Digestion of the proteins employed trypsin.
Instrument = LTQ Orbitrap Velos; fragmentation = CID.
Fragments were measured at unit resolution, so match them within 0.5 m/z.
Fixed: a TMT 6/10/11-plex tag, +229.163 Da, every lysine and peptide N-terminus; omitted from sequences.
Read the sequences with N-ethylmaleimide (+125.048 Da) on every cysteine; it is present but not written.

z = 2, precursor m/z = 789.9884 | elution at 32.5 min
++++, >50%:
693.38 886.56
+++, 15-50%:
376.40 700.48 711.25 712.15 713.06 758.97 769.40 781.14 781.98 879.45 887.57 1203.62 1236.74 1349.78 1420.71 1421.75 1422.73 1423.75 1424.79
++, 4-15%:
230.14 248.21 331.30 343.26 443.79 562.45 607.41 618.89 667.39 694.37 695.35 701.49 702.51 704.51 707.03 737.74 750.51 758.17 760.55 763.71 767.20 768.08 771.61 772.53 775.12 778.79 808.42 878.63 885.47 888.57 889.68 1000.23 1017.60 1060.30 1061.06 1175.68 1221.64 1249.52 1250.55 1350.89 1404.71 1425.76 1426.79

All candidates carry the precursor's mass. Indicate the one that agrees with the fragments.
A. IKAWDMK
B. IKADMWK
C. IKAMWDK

Answer: B (IKADMWK). Ion matches (b and y): 9 for A, 14 for B and 9 for C.

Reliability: confident, 99%
Marked peaks: 343.26: b1; 376.40: y1; 443.79: b4 2+; 562.45: y2; 618.89: y6 2+; 693.38: y3; 694.37: y3 13C; 700.48: b2; 701.49: b2 13C; 771.61: b3; 772.53: b3 13C; 781.14: p-H2O 2+; 808.42: y4; 879.45: y5; 886.56: b4; 887.57: b4 13C; 1017.60: b5; 1175.68: a6; 1203.62: b6; 1236.74: y6